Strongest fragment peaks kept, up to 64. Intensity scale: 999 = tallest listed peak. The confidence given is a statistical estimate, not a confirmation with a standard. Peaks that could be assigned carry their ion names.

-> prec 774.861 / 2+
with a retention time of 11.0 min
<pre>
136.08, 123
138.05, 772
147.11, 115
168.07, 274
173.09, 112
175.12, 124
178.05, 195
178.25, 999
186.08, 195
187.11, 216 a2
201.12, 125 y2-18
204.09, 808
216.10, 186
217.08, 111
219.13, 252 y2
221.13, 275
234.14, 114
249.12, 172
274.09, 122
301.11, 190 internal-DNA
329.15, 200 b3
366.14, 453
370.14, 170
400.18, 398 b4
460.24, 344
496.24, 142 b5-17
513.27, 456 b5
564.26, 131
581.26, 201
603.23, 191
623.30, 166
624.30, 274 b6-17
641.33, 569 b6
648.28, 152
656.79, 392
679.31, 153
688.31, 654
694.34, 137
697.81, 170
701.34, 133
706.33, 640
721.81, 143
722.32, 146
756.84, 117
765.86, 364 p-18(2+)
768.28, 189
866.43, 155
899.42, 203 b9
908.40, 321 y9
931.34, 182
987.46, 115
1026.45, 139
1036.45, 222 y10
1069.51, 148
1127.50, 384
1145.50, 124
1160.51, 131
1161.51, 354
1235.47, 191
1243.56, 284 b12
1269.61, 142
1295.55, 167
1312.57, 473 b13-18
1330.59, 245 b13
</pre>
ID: VDNALQSGNSQESVT
Probability: 0.99
Chemical formula: C61H101N19O28 | Calculated monoisotopic mass: 1547.7063 Da | Intensity explained: 30% | Bonds covered: 7 of 14 | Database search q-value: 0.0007 | Observed mass: 1547.707 Da | Order not fixed by the main ion series: V1-N3, S7-N9, S10-E12, V14-T15

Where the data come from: Derived from Homo sapiens. For digestion, trypsin was used. Setup: Orbitrap Fusion Lumos, HCD.